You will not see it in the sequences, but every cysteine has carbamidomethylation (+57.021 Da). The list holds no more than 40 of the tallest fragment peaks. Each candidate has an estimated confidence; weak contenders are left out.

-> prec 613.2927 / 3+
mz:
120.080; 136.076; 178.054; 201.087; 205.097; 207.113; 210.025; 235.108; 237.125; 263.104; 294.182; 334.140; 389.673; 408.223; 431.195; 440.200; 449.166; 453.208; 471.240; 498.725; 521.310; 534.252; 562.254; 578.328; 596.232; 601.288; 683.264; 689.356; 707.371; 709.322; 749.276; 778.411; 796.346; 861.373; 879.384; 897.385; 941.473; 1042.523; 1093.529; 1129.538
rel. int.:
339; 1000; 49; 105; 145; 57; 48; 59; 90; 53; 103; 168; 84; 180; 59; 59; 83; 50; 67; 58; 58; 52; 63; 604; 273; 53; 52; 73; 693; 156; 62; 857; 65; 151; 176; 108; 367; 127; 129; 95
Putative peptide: FGEFDISTYAEGLNFK
Match probability: 0.99
Runners-up: none
PTMs: none | Calculated mass: 1836.8570 Da | Precursor error: -0.4 ppm | Matched intensity: 85% | Protein match: Elongator complex protein 1 (elp1, O59704) | Protein positions: 456-471 | Protein's organism: Schizosaccharomyces pombe | Order not shown by the fragments: F1-G2, F4-D5, F15-K16
Fragment matches: y2 = 294.18, y3 = 408.22, y4 = 521.31, y5 = 578.33, y6 = 707.37, y7 = 778.41, y8 = 941.47, y8^2 = 471.24, y9 = 1042.52, y10 = 1129.54, b2 = 205.10, b3 = 334.14, b5 = 596.23, b6 = 709.32, b7 = 796.35, b8 = 897.39, y6-18 = 689.36, b8-18 = 879.38, int AE = 201.09, int YA-28 = 207.11, int YA = 235.11, int FD = 263.10, int GEFD = 449.17, imm(F) = 120.08, imm(Y) = 136.08

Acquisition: The sample material stems from Schizosaccharomyces pombe. Conditions of this sample: strain: h- cwf28-TAP::KanMX4; genotype: Cwf28 C-terminally TAP-tagged; material: tandem affinity purification eluate from cells; treatment: bait: Cwf28-TAP; medium: YE + 5S, 32 °C; extract: tandem affinity purification, tryptic digest. Protease for the digest: trypsin. Tandem mass spectra were obtained on LTQ Orbitrap Elite by means of HCD fragmentation.